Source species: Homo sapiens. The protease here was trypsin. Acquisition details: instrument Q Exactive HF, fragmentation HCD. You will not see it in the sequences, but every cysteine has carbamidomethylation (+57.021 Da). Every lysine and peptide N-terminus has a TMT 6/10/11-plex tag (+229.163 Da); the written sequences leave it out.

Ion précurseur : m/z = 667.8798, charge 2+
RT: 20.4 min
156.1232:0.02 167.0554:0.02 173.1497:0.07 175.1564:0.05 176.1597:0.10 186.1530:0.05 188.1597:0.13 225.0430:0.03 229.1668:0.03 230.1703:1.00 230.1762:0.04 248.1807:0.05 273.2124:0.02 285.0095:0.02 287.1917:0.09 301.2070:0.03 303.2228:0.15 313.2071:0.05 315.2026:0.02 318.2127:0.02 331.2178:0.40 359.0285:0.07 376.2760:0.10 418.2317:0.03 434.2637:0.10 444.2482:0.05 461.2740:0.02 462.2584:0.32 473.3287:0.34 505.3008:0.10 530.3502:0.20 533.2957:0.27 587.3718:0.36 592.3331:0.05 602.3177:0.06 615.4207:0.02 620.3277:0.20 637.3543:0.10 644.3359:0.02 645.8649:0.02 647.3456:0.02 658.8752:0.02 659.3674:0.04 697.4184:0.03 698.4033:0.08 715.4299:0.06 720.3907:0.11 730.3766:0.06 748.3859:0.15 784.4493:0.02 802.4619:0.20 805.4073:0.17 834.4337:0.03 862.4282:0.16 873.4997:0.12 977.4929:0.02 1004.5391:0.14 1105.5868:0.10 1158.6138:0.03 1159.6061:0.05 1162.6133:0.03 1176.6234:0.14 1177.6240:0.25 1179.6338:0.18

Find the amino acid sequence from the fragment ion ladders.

Charge 2+ and m/z 667.8798 put the neutral mass of the precursor at 1333.745 Da.

Series: y; read from: C-terminus; start: water plus a proton (19.018):
y1 376.2760: +357.2582 = K(+229.16)
y2 473.3287: +97.0527 = P
y3 530.3502: +57.0215 = G
y4 587.3718: +57.0216 = G
y5 715.4299: +128.0581 = Q
y6 802.4619: +87.0320 = S
y7 873.4997: +71.0378 = A
y8 1004.5391: +131.0394 = M
Delta mass, final y ion to intact peptide (MH+): 330.21 = T with the terminal +229.16

b series, N-terminal residue first, counted from a proton (1.007):
b1 331.2178: +330.2105 = T with the terminal +229.16
b2 462.2584: +131.0406 = M
b3 533.2957: +71.0373 = A
b4 620.3277: +87.0320 = S
b5 748.3859: +128.0582 = Q
b6 805.4073: +57.0214 = G
b7 862.4282: +57.0209 = G
MH+ minus water minus the last b ion: 454.31 = a gap (could be K(+229.16) + P, in either order)

Record: peptide TMASQGGPK, matched; mass 1333.743 Da, calculated.

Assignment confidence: high
Annotation:
230.1703	intact tag
303.2228	a1+
331.2178	b1+
376.2760	y1+
434.2637	a2+
444.2482	b2-H2O+
462.2584	b2+
473.3287	y2+
505.3008	a3+
530.3502	y3+
533.2957	b3+
587.3718	y4+
592.3331	a4+
602.3177	b4-H2O+
620.3277	b4+
658.8752	precursor-H2O++
659.3674	precursor-NH3++
698.4033	y5-NH3+
715.4299	y5+
720.3907	a5+
730.3766	b5-H2O+
748.3859	b5+
784.4493	y6-H2O+
802.4619	y6+
805.4073	b6+
834.4337	a7+
862.4282	b7+
873.4997	y7+
1004.5391	y8+